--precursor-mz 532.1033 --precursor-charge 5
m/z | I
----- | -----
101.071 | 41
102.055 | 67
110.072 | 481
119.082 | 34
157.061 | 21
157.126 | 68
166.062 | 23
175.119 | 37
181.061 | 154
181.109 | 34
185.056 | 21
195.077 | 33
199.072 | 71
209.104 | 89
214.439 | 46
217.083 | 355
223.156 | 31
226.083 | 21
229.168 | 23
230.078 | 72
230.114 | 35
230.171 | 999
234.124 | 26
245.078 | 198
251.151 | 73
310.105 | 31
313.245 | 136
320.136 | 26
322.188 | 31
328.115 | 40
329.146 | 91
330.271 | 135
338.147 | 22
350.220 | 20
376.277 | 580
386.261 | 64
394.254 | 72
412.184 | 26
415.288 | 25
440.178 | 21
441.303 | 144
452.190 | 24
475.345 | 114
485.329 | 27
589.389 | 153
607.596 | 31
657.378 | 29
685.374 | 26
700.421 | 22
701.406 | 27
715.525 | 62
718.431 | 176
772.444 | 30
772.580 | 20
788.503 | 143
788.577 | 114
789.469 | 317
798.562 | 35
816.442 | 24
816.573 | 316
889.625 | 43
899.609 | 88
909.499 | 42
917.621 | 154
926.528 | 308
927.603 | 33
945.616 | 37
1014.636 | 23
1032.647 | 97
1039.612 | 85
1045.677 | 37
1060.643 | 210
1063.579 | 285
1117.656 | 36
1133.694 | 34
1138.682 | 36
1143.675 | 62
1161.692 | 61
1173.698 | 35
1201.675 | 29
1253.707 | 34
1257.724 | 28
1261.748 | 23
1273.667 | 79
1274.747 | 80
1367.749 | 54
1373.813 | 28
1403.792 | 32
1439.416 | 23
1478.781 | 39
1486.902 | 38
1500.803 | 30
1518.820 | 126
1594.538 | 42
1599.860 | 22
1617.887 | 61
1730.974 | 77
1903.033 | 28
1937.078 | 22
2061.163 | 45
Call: DETK[+229.1629]K[+229.1629]TQNDVLHAENVK[+229.1629]
Estimated confidence: 99%
PTMs: a TMT 6/10/11-plex tag on K4, a TMT 6/10/11-plex tag on K5 and a TMT 6/10/11-plex tag on K17; Elemental formula: C106[13C]12H197N28[15N]3O37; Theoretical neutral mass: 2655.4800 Da; Precursor mass error: +0.0 ppm; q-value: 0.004; Protein match: Radixin (RDX, P35241); Taxon: Homo sapiens; Observed mass: 2655.480 Da; Stretches of unproven order: D1-E2, T3-K5
Labelled peaks: intact tag 230.171 | y1 376.277 | Imm-H 110.072 | a2 217.083 | y5 789.469 | internal-TK[+229.1629]K[+229.1629] 816.573 | y6 926.528 | b5 1060.643 | b2 245.078 | y4 718.431 | internal-TK[+229.1629]K[+229.1629]T 917.621 | y3 589.389 | b9 1518.820 | y2 475.345 | a5 1032.647 | internal-NDV 329.146 | internal-HA 209.104 | y7 1039.612 | b11 1730.974 | internal-LH 251.151 | internal-ND 230.078 | Imm-E 102.055 | b6-H2O 1143.675 | internal-K[+229.1629]K[+229.1629] 715.525 | b10 1617.887 | b6 1161.692 | y10 1367.749 | y6-NH3 909.499 | Imm-Q 101.071 | b3-H2O 328.115 | y11-NH3 1478.781 | internal-ETK[+229.1629]K[+229.1629] 945.616 | y8 1138.682 | internal-TK[+229.1629]K[+229.1629]-H2O 798.562 | internal-TQ 230.114 | y9 1253.707 | a6 1133.694 | internal-HA-CO 181.109 | b8 1403.792 | internal-LHA 322.188 | internal-LH-CO 223.156 | y5-NH3 772.444 | b9-H2O 1500.803 | y4-NH3 701.406 | b4-H2O 685.374 | internal-HAE-H2O 320.136 | internal-HAEN 452.190 | y4-H2O 700.421 | internal-HAE 338.147 | y13-NH3 1937.078 | internal-VLH 350.220

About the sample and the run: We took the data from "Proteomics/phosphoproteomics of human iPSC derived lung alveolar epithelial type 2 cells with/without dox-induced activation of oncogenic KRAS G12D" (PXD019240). The biological material was derived from Homo sapiens. Sample conditions: strain: iPSC line with NKX2-1 GFP and SFTPC tdTomato reporters; material: iPSC-derived alveolar epithelial type 2 cells; genotype: doxycycline-inducible KRAS G12D in AAVS1; extract: whole proteome; tmt mix: doxycycline vs vehicle. Proteins were subjected to digestion with trypsin. The spectra were recorded on Q Exactive HF-X. Charge deconvolution was applied to those fragments whose charge was readable.